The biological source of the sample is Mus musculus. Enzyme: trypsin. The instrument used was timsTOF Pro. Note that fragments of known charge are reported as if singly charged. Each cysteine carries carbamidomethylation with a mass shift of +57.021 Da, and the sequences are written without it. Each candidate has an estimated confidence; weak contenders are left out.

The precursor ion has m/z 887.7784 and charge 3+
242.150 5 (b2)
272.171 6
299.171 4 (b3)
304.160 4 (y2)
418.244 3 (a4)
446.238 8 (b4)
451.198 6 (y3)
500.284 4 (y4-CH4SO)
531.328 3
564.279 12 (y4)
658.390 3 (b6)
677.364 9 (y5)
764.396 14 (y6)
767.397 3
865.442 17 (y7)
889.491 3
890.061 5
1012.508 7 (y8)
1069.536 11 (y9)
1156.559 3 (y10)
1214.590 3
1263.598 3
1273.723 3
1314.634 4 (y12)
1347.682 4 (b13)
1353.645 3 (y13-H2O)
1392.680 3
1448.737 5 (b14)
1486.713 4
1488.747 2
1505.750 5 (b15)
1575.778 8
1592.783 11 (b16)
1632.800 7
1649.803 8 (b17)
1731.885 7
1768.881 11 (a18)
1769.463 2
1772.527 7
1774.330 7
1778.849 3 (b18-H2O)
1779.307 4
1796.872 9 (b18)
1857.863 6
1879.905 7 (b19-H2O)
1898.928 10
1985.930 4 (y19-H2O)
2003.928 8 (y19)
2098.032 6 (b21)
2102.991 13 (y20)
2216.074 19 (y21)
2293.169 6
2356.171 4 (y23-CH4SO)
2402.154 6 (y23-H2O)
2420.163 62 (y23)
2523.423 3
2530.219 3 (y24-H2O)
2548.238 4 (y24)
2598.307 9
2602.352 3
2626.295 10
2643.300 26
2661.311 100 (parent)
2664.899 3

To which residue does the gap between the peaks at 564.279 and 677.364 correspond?
The step is 113.085; leucine or isoleucine (L/I) has residue mass 113.084 and matches it.

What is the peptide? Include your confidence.
LQGFLVFHSFGGGTGSGFTSLLM[Oxidation]ER (0.99)

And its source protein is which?
Tubulin alpha-1A chain (Tuba1a, P68369), residues 132 to 156 (shared; other genes: 4).

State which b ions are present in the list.
b2, b3, b4, b6, b13, b14, b15, b16, b17, b18 and b21.